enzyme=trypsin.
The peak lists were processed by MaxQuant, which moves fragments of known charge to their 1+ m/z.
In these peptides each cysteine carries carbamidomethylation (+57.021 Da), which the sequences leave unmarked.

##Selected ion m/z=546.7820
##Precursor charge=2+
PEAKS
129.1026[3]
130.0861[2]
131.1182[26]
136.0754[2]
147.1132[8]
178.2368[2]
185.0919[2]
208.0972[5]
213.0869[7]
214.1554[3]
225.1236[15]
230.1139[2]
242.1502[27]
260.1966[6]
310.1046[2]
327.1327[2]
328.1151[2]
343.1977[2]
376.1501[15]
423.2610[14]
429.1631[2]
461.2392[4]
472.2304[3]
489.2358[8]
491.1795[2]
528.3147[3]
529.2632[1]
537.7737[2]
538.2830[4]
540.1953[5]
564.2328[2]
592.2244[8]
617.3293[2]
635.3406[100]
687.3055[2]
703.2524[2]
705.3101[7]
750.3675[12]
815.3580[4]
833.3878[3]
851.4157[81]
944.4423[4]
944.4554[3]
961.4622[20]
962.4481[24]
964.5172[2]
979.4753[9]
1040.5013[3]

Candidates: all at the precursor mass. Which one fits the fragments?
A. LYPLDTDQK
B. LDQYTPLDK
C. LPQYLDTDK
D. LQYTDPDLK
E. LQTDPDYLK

E, LQTDPDYLK.

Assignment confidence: 99%
Fragment ions:
| m/z | ion |
|---|---|
| 147.1132 | y1 |
| 260.1966 | y2 |
| 423.2610 | y3 |
| 538.2830 | y4 |
| 635.3406 | y5 |
| 750.3675 | y6 |
| 851.4157 | y7 |
| 979.4753 | y8 |
| 242.1502 | b2 |
| 343.1977 | b3 |
| 129.1026 | y1-H2O |
| 130.0861 | y1-NH3 |
| 617.3293 | y5-H2O |
| 961.4622 | y8-H2O |
| 962.4481 | y8-NH3 |
| 225.1236 | b2-NH3 |
| 815.3580 | b7-H2O |
| 214.1554 | a2 |
| 537.7737 | precursor-H2O(2+) |
| 185.0919 | internal-DP-CO |
| 213.0869 | internal-DP |
| 230.1139 | internal-QT |
| 328.1151 | internal-DPD |
| 376.1501 | internal-PDY |
| 429.1631 | internal-TDPD |
| 489.2358 | internal-PDYL |
| 491.1795 | internal-DPDY |
| 136.0754 | immonium Y |